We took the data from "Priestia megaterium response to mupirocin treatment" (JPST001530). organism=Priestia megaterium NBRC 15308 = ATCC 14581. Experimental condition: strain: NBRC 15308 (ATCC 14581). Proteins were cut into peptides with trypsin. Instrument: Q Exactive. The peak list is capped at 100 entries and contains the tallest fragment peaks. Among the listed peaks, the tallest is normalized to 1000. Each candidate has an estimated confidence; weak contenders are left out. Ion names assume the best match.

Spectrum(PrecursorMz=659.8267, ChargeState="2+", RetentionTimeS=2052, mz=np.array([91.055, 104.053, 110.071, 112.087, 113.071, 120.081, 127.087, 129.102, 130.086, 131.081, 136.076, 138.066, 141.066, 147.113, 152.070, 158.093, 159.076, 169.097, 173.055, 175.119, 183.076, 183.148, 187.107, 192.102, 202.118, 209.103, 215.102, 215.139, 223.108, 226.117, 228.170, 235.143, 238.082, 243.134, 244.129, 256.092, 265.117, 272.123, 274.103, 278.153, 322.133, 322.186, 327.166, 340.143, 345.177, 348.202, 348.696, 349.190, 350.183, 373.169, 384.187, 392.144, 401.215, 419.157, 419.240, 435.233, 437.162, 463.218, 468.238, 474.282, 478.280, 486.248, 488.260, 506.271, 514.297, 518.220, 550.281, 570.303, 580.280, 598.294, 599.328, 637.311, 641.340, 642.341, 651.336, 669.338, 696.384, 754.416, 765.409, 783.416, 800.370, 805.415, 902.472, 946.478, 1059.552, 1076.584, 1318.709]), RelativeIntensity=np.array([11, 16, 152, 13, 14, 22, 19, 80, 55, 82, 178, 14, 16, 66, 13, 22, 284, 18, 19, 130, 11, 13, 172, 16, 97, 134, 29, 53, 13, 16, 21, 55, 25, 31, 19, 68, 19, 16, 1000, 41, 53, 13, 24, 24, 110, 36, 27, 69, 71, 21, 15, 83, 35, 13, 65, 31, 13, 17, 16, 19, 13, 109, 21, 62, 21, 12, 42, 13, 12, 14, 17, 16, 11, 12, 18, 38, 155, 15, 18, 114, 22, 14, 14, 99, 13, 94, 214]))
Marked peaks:
  104.053 M immonium
  110.071 H immonium
  129.102 y1-18
  130.086 y1-17
  131.081 a2
  136.076 Y immonium
  141.066 b2-18
  147.113 y1
  159.076 b2
  173.055 int. GD
  187.107 int. DV-28
  209.103 int. HA
  215.102 int. DV
  256.092 b3-18
  272.123 int. GDV
  274.103 b3
  278.153 y2
  322.186 int. LHA
  340.143 int. HAM
  345.177 a4
  348.202 int. PLH
  348.696 y6^2
  349.190 y3
  373.169 b4
  419.240 int. PLHA
  435.233 int. SPLH
  468.238 y4-18
  486.248 y4
  518.220 b5-18
  550.281 int. PLHAM
  599.328 y5
  696.384 y6
  765.409 y7-18
  783.416 y7
  946.478 y8
Sequence: TGDVYSPLHAMK
ID confidence: secure
Runners-up: none
Modified residues: none
Precursor mass error: +0.1 ppm
Matched intensity: 67%
Bond coverage: 10 of 11
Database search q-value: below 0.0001
Protein match: 2-oxoglutarate dehydrogenase E1 component (sucA, A0A0B6AC52)
Residues: 640-651
Order not fixed by the main ion series: T1-G2